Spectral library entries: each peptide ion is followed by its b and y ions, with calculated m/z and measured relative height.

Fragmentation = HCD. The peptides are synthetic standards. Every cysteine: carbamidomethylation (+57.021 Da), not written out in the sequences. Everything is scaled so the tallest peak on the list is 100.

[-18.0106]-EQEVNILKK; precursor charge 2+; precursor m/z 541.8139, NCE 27
<peaks>
147.1128(43%) [y1+],
240.0979(72%) [b2+],
275.2078(45%) [y2+],
357.7473(10%) [y6++],
369.1405(89%) [b3+],
388.2918(50%) [y3+],
422.2686(22%) [y7++],
468.2089(35%) [b4+],
486.2979(5%) [y8++],
501.3759(25%) [y4+],
582.2518(26%) [b5+],
615.4188(100%) [y5+],
695.3359(68%) [b6+],
714.4872(55%) [y6+],
808.4199(8%) [b7+],
843.5298(44%) [y7+]
</peaks>

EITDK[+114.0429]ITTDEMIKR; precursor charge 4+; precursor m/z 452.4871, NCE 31
<peaks>
175.1190(12%) [y1+],
243.1339(6%) [b2+],
274.1729(3%) [y4++],
303.2139(13%) [y2+],
331.8393(3%) [y8+++],
338.6942(11%) [y5++],
396.2076(19%) [y6++],
416.2980(17%) [y3+],
446.7315(53%) [y7++],
450.2466(3%) [y10+++],
459.2086(25%) [b4+],
488.5889(3%) [y11+++],
497.2553(100%) [y8++],
522.2715(5%) [y12+++],
547.3384(22%) [y4+],
553.7974(19%) [y9++],
674.8663(3%) [y10++],
676.3810(28%) [y5+],
732.3798(2%) [y11++],
791.4080(50%) [y6+],
892.4557(16%) [y7+],
993.5034(6%) [y8+]
</peaks>

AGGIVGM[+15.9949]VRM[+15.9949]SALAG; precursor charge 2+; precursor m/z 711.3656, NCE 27
<peaks>
129.0659(3%) [b2+],
147.0764(20%) [y2+],
186.0873(18%) [b3+],
260.1605(21%) [y3+],
299.1714(100%) [b4+],
331.1976(3%) [y4+],
398.2398(39%) [b5+],
418.2296(1%) [y5+],
455.2613(6%) [b6+],
502.7544(6%) [b10++],
546.2704(27%) [b11++],
562.2836(8%) [y11++],
565.2650(2%) [y6+],
581.7890(98%) [b12++],
602.2966(8%) [b7+],
638.3311(52%) [b13++],
647.3363(2%) [y13++],
673.8496(25%) [b14++],
701.3651(9%) [b8+],
721.3661(20%) [y7+],
820.4346(12%) [y8+],
857.4662(6%) [b9+],
967.4700(9%) [y9+],
1004.5016(4%) [b10+],
1024.4915(74%) [y10+],
1091.5336(8%) [b11+],
1123.5598(45%) [y11+],
1162.5707(37%) [b12+],
1275.6548(7%) [b13+]
</peaks>

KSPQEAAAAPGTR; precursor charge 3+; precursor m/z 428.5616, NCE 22
<peaks>
215.6241(47%) [y4++],
251.1426(7%) [y5++],
285.6477(5%) [b5++],
321.1663(12%) [b6++],
322.1797(2%) [y7++],
333.1881(6%) [y3+],
356.6848(16%) [b7++],
392.2034(19%) [b8++],
427.7220(5%) [b9++],
430.2408(100%) [y4+],
441.2456(2%) [b4+],
501.2780(20%) [y5+],
570.2882(12%) [b5+],
572.3151(25%) [y6+],
641.3253(13%) [b6+],
643.3522(14%) [y7+],
712.3624(21%) [b7+],
714.3893(3%) [y8+],
783.3995(31%) [b8+],
854.4366(10%) [b9+]
</peaks>

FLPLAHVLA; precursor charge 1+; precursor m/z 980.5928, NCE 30
<peaks>
261.1598(7%) [b2+],
358.2125(12%) [b3+],
439.2664(53%) [y4+],
510.3035(16%) [y5+],
542.3337(24%) [b5+],
679.3926(78%) [b6+],
720.4403(48%) [y7+],
778.4610(100%) [b7+],
891.5451(46%) [b8+]
</peaks>

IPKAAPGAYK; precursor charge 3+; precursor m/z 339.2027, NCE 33
<peaks>
147.1128(34%) [y1+],
211.1441(2%) [b2+],
268.1474(10%) [y5++],
310.1761(36%) [y2+],
339.2391(2%) [b3+],
381.2133(12%) [y3+],
403.2320(8%) [y8++],
410.2762(5%) [b4+],
438.2347(31%) [y4+],
451.7584(5%) [y9++],
481.3133(6%) [b5+],
535.2875(100%) [y5+],
606.3246(19%) [y6+],
677.3617(39%) [y7+],
805.4567(16%) [y8+]
</peaks>

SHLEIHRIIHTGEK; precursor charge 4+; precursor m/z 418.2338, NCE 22
<peaks>
147.1128(7%) [y1+],
217.6159(7%) [y4++],
225.0982(44%) [b2+],
276.1554(1%) [y2+],
286.1454(3%) [y5++],
333.1768(8%) [y3+],
338.1823(6%) [b3+],
364.2087(3%) [y9+++],
399.2294(2%) [y7++],
401.9034(22%) [y10+++],
412.9035(36%) [b10+++],
434.2245(27%) [y4+],
437.2381(4%) [b7++],
444.9176(10%) [y11+++],
446.5861(5%) [b11+++],
465.5932(4%) [b12+++],
467.2249(8%) [b4+],
477.2800(8%) [y8++],
482.6123(100%) [y12+++],
493.7802(5%) [b8++],
508.6074(33%) [b13+++],
528.2986(6%) [y13+++],
545.8094(9%) [y9++],
550.3222(8%) [b9++],
571.2834(4%) [y5+],
602.3515(14%) [y10++],
618.8516(8%) [b10++],
666.8727(7%) [y11++]
</peaks>

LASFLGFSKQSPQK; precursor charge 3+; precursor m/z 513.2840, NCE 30
<peaks>
147.1128(14%) [y1+],
185.1284(37%) [b2+],
272.1605(7%) [b3+],
401.7245(8%) [y7++],
419.2289(3%) [b4+],
475.2587(8%) [y8++],
503.7694(38%) [y9++],
560.3115(61%) [y10++],
633.8457(19%) [y11++],
677.3617(100%) [y12++],
712.8802(53%) [y13++],
715.4097(10%) [y6+],
802.4418(32%) [y7+],
949.5101(15%) [y8+],
1006.5316(57%) [y9+],
1119.6157(17%) [y10+]
</peaks>

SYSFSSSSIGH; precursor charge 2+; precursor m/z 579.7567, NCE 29
<peaks>
156.0768(38%) [y1+],
213.0982(40%) [y2+],
251.1026(55%) [b2+],
326.1823(12%) [y3+],
338.1347(22%) [b3+],
413.2143(10%) [y4+],
500.2463(18%) [y5+],
587.2784(35%) [y6+],
674.3104(81%) [y7+],
821.3788(43%) [y8+],
908.4108(100%) [y9+]
</peaks>

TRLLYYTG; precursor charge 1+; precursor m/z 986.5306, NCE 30
<peaks>
177.0870(22%) [y2+],
258.1561(100%) [b2+],
340.1503(30%) [y3+],
371.2401(52%) [b3+],
484.3242(43%) [b4+],
503.2137(22%) [y4+],
647.3875(91%) [b5+],
810.4509(57%) [b6+],
885.4828(43%) [y7+],
911.4985(74%) [b7+]
</peaks>

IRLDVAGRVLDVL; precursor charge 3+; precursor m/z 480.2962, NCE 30
<peaks>
132.1019(17%) [y1+],
231.1703(2%) [y2+],
441.2694(2%) [b8++],
498.3035(7%) [b4+],
547.3456(2%) [b10++],
597.3719(3%) [b5+],
604.8591(100%) [b11++],
654.3933(19%) [b12++],
771.4723(1%) [y7+]
</peaks>

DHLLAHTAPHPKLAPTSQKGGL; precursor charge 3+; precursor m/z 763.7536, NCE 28
<peaks>
240.1343(10%) [b4++],
253.0931(100%) [b2+],
366.1772(81%) [b3+],
374.2398(33%) [y4+],
479.2613(31%) [b4+],
547.2805(14%) [b10++],
550.2984(29%) [b5+],
598.8535(50%) [y12++],
659.8544(17%) [b12++],
667.3830(7%) [y13++],
687.3573(5%) [b6+],
715.9094(14%) [y14++],
751.9150(48%) [b14++],
787.4308(55%) [y8+],
788.4050(12%) [b7+],
801.9517(19%) [y16++],
858.4680(21%) [y9+],
859.4421(19%) [b8+],
870.4812(48%) [y17++],
905.9998(57%) [y18++],
958.5105(45%) [b18++],
962.5418(67%) [y19++],
971.5520(14%) [y10+],
1019.0838(38%) [y20++],
1093.5537(31%) [b10+],
1196.6997(17%) [y12+]
</peaks>